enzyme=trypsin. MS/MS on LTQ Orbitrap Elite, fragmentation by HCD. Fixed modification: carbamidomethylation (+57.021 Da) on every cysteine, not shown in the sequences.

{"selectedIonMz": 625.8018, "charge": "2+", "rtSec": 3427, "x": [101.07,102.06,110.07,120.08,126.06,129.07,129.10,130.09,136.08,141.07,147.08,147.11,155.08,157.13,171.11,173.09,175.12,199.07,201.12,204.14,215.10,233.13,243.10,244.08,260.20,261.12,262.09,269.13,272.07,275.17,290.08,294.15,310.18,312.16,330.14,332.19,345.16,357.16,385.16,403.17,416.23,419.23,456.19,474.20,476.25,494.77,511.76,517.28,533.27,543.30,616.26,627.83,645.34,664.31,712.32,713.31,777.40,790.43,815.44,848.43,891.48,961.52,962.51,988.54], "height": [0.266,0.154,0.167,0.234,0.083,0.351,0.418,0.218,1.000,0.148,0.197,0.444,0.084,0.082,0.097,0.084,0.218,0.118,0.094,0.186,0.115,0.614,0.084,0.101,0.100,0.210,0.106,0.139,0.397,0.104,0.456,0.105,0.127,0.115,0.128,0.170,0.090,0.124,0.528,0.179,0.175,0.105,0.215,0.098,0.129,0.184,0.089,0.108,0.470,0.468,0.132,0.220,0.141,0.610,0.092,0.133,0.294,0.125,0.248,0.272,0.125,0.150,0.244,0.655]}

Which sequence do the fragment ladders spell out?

The neutral mass of the precursor (m/z 625.8018, 2+) is 1249.589 Da.

Beginning at water plus a proton (19.018), read the y ions from the C-terminus:
y1 147.11: +128.09 = K
y2 204.14: +57.03 = G
y3 275.17: +71.03 = A
y4 332.19: +57.02 = G
y5 419.23: +87.04 = S
y6 476.25: +57.02 = G
y7 533.27: +57.02 = G
y8 664.31: +131.04 = M
y9 777.40: +113.09 = L/I
y10 848.43: +71.03 = A
y11 961.52: +113.09 = L/I
MH+ - last y ion: 289.08 = a gap (could be C(+57.02) + E, in either order)

In the b series, reading runs from the N-terminus and begins at a proton (1.007):
b2 290.08: +289.07 = a gap (could be C(+57.02) + E, in either order)
b3 403.17: +113.09 = L/I
b4 474.20: +71.03 = A

Together the steps give [289.07 Da]LALMGGSGAGK, with each open stretch written as its mass. I and L are not distinguished.

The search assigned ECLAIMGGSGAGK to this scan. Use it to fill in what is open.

Gap 289.07 -> EC(cam) (289.073)
Calculated mass 1249.579 Da; observed 1249.589 Da.

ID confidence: very strong, 99%
Ions assigned: 664.31 = y8; 385.16 = b3-18; 533.27 = y7; 290.08 = b2; 147.11 = y1; 129.10 = y1-18; 272.07 = b2-18; 777.40 = y9; 848.43 = y10; 130.09 = y1-17; 456.19 = b4-18; 204.14 = y2; 403.17 = b3; 332.19 = y4; 102.06 = a1; 961.52 = y11; 476.25 = y6; 262.09 = a2; 419.23 = y5; 275.17 = y3; 474.20 = b4; 345.16 = internal CLA